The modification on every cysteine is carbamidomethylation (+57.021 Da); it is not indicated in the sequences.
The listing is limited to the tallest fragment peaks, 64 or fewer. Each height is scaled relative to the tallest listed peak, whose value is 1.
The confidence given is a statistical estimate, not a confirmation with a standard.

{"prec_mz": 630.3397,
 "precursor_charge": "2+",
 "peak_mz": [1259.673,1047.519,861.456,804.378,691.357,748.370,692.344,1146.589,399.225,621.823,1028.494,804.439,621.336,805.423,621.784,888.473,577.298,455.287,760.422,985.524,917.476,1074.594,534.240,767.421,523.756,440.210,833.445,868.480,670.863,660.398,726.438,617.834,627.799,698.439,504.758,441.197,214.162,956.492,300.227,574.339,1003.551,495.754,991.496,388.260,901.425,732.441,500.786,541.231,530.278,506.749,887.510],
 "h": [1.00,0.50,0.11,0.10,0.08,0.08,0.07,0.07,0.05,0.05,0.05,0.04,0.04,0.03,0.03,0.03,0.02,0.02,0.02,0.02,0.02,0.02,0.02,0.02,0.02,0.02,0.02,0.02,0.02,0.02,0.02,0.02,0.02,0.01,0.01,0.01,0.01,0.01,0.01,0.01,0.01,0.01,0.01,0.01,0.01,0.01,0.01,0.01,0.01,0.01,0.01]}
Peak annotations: 534.240: y4, 748.370: y5 +K[hydroxyisobutyryl], 861.456: y6 +I, 495.754: y7++ +E, 1047.519: y8 +G, 1146.589: y9 +V, 399.225: b4, 726.438: b6 +IK[hydroxyisobutyryl], 698.439: a6, 621.336: prec-H2O++, 621.823: prec-NH3++, 1259.673: prec
Best match: LVGEIK[hydroxyisobutyryl]EEEK
Reliability: 90%
Chemical formula: C55H94N12O21
Monoisotopic mass: 1258.6656 Da
Bonds covered: 6 of 9
Protein match: Protein SGT1 homolog (Sugt1, Q9CX34)
Residues: 261-270
Organism: Mus musculus
Observed mass: 1258.665 Da

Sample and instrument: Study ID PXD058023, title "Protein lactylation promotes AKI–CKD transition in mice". The sample analysed here came from Mus musculus. Experimental condition: material: kidney. Proteins were subjected to digestion with trypsin. Acquisition instrument: timsTOF Pro. Charge deconvolution was applied to those fragments whose charge was readable.